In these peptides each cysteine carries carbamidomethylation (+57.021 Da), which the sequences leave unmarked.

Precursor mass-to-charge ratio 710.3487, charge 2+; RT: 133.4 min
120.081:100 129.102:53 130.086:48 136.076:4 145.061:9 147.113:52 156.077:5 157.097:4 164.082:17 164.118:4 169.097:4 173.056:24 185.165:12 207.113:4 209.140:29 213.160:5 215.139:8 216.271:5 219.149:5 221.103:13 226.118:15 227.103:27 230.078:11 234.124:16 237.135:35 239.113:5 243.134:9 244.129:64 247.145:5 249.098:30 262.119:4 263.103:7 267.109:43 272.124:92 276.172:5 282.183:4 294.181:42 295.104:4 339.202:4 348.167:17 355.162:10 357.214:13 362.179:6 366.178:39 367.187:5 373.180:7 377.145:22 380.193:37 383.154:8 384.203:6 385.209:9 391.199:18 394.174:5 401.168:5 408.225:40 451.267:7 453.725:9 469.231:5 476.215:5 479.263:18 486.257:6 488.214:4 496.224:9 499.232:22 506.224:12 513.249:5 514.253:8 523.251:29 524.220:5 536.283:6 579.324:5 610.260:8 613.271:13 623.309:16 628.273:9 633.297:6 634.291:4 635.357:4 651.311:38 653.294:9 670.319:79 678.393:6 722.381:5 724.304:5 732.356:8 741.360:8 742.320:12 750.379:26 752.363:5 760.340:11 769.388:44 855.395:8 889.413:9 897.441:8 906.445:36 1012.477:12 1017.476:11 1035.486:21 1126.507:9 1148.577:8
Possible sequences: {"N(+0.98)GVIEHVFDNFK": 0.99}
Chemical formula: C65H94N16O20
Explained intensity: 82%
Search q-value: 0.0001
Organism: Proteus mirabilis
Order not shown by the fragments: N1-G2
Peak assignments:
120.081,imm F
129.102,y1-H2O
130.086,y1-NH3
145.061,a2
147.113,y1
157.097,GV internal
173.056,b2
185.165,VI-CO internal
209.140,HV-CO internal
213.160,VI internal
215.139,IE-CO internal
219.149,VF-CO internal
230.078,DN internal
234.124,NF-CO internal
237.135,HV internal
239.113,EH-CO internal
243.134,IE internal
244.129,a3
247.145,VF internal
249.098,EH-H2O internal
262.119,NF internal
263.103,FD internal
267.109,EH internal
272.124,b3
276.172,y2-H2O
294.181,y2
348.167,EHV-H2O internal
357.214,a4
366.178,EHV internal
377.145,FDN internal
380.193,IEH internal
384.203,HVF internal
385.209,b4
391.199,y3-NH3
408.225,y3
453.725,y7^2
476.215,VFDN internal
479.263,VIEH internal
486.257,a5
499.232,HVFD internal
506.224,y4-NH3
513.249,EHVF internal
514.253,b5
523.251,y4
633.297,b6-H2O
634.291,b6-NH3
651.311,b6
653.294,y5-NH3
670.319,y5
722.381,a7
750.379,b7
752.363,y6-NH3
769.388,y6
889.413,y7-NH3
897.441,b8
906.445,y7
1012.477,b9
1017.476,y8-H2O
1035.486,y8
1126.507,b10
1148.577,y9

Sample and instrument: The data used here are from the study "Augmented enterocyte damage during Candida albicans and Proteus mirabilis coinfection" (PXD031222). The study's record names Candida albicans and Proteus mirabilis HI4320. Conditions of this sample: strain: HI4320; medium: KBM cell culture medium; treatment: none (unconditioned medium); time: 5 h. enzyme=trypsin. Instrument: Q Exactive HF.